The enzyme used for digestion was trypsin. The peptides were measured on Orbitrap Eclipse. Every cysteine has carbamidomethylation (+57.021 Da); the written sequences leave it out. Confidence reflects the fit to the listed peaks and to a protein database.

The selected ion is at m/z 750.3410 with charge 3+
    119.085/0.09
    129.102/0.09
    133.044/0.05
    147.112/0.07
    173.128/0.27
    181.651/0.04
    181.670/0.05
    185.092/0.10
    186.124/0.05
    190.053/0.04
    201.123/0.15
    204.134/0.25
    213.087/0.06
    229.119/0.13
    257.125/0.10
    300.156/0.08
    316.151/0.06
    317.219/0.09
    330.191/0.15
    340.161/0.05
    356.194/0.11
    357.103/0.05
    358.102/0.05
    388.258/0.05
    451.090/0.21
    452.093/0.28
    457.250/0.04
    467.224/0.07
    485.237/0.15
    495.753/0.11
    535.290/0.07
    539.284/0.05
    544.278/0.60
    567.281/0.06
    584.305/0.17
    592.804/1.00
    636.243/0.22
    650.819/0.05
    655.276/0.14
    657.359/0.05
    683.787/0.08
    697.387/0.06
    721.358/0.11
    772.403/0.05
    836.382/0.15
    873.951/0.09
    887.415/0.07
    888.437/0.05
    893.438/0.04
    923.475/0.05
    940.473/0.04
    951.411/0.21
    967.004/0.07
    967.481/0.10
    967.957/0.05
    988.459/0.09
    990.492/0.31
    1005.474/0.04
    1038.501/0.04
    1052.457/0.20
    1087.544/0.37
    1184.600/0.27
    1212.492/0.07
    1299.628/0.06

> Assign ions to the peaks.
y1 147.11; y2 204.13; y3 317.22; y4 388.26; y5 535.29; y7 721.36; y8 836.38; y9 951.41; y10 1052.46; y11 1212.49; y12²⁺ 655.28; y13²⁺ 683.79; b2 229.12; b3 300.16; b5 485.24; b6 584.31; b7 697.39; b10 940.47; y1-H2O 129.10; y2-H2O 186.12; y7-CH4SO 657.36; y9-CH4SO 887.42; y10-CH4SO 988.46; b5-H2O 467.22; b6-NH3 567.28; a2 201.12; int. AGQ 257.13; int. AGQV 356.19; immonium C(cam) 133.04

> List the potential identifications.
1. VEAGQVIADGPCTDDGEM[+15.9949]ALGK: 0.99
Likely co-fragmented peptide: SIDPPPSIQASMEK/2 at m/z 750.37, with b3 316.15; y8 893.44; y9 990.49; y10 1087.54; y11 1184.60; y12 1299.63